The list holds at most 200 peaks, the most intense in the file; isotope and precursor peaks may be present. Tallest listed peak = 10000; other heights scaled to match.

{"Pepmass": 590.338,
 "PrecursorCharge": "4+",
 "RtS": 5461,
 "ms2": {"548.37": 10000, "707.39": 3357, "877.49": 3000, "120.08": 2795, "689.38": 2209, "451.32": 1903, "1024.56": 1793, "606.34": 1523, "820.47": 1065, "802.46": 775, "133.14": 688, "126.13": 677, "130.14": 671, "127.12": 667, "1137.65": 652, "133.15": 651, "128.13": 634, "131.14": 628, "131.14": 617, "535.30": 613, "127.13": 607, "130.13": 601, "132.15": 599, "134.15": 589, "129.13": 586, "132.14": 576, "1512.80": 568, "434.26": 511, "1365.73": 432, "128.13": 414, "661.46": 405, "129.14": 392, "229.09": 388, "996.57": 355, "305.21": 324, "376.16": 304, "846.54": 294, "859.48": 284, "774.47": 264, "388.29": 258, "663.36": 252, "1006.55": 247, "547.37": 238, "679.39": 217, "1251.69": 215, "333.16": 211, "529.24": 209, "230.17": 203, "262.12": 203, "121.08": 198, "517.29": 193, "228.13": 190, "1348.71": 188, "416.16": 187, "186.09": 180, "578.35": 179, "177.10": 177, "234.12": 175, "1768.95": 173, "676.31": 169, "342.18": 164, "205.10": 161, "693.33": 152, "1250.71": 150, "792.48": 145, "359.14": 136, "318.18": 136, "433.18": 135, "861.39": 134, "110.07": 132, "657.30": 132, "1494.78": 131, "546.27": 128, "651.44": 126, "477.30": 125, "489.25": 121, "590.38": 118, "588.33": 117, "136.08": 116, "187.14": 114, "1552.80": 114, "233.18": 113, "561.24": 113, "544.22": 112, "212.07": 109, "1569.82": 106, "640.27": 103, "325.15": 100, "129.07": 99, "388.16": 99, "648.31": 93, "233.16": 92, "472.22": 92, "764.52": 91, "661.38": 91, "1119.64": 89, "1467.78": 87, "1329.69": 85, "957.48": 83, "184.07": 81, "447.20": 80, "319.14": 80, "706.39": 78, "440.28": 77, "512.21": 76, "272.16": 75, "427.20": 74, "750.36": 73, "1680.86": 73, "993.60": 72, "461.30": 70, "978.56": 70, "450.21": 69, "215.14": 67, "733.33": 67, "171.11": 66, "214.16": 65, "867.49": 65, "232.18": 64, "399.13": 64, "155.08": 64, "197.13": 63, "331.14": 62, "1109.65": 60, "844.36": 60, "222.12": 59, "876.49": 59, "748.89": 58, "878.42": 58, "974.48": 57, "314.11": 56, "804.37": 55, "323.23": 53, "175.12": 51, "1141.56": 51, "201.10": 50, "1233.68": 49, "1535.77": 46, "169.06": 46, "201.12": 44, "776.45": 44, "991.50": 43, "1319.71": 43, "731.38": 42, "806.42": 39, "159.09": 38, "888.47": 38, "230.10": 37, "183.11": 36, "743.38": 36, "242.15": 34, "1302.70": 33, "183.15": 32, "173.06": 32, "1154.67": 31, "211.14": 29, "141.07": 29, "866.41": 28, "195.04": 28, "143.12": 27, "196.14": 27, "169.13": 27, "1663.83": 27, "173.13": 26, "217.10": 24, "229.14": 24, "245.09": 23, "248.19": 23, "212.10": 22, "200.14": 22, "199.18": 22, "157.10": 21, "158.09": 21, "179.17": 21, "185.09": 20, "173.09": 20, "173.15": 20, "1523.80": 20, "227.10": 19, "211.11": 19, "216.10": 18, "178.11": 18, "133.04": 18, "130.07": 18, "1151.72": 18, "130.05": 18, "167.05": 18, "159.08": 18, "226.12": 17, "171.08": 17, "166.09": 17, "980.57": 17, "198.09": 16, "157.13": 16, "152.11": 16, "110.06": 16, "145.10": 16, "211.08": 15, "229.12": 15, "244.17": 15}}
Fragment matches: [(120.08, "immonium F"), (121.08, "immonium F M+1"), (126.13, "reporter ion"), (127.12, "reporter ion"), (127.13, "reporter ion"), (128.13, "reporter ion"), (128.13, "reporter ion"), (129.13, "reporter ion"), (129.14, "reporter ion"), (130.13, "reporter ion"), (130.14, "reporter ion"), (131.14, "reporter ion"), (131.14, "reporter ion"), (132.14, "reporter ion"), (132.15, "reporter ion"), (133.14, "reporter ion"), (133.15, "reporter ion"), (134.15, "reporter ion"), (143.12, "int(IG-CO)"), (145.10, "int(TA-CO)"), (155.08, "int(TA-H2O)"), (158.09, "int(GQ-CO)"), (171.11, "int(IG)"), (173.09, "int(TA)"), (177.10, "int(GF-CO)"), (178.11, "int(GF-CO) M+1"), (183.15, "int(IP-CO)"), (186.09, "int(GQ)"), (187.14, "int(TI-CO)"), (197.13, "int(TI-H2O)"), (200.14, "int(IN-CO)"), (201.10, "int(NN-CO)"), (205.10, "int(GF)"), (211.14, "int(IP)"), (214.16, "int(QI-CO)"), (215.14, "int(TI)"), (228.13, "int(IN)"), (229.09, "int(NN)"), (229.14, "int(IN) M+1"), (230.10, "int(NN) M+1"), (234.12, "int(NF-CO)"), (242.15, "int(QI)"), (262.12, "int(NF)"), (272.16, "int(TIG)"), (305.21, "intact tag"), (318.18, "int(IGF)"), (319.14, "int(NFG)"), (333.16, "int(FGQ)"), (342.18, "int(INN)"), (376.16, "int(NNF)"), (433.18, "int(NNFG)"), (434.26, "b1"), (447.20, "int(NFGQ)"), (451.32, "y1"), (489.25, "int(FINN)"), (517.29, "b2-H2O"), (535.30, "b2"), (548.37, "y2"), (578.35, "a3"), (588.33, "b3-H2O"), (606.34, "b3"), (661.46, "y3"), (679.39, "a4"), (689.38, "b4-H2O"), (707.39, "b4"), (792.48, "a5"), (802.46, "b5-H2O"), (820.47, "b5"), (846.54, "y5"), (859.48, "b6-H2O"), (877.49, "b6"), (993.60, "y6"), (996.57, "a7"), (1006.55, "b7-H2O"), (1024.56, "b7"), (1109.65, "a8"), (1119.64, "b8-H2O"), (1137.65, "b8"), (1233.68, "b9-H2O"), (1251.69, "b9"), (1348.71, "b10-NH3"), (1365.73, "b10"), (1494.78, "b11-H2O"), (1512.80, "b11"), (1552.80, "b12-NH3"), (1569.82, "b12"), (1680.86, "b13-NH3")]
Peptide: [+304.2071]-ETATIGFINNFGQIPK[+304.2071] [firm]
Elemental formula: C96[13C]14H174N22[15N]4O30
Cleavages seen: 15 of 15
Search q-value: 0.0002
Order not shown by the fragments: none

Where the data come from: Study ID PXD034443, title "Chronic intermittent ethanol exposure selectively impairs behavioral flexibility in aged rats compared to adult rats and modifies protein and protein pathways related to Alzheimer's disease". In terms of species, the sample is from Rattus norvegicus. Recorded for this sample: material: hippocampus; time: young adult (8 weeks old at start); tmt mix: ethanol gavage and water gavage rats; fraction: 12. Proteins were cut into peptides with trypsin. The peptides were measured on Q Exactive HF.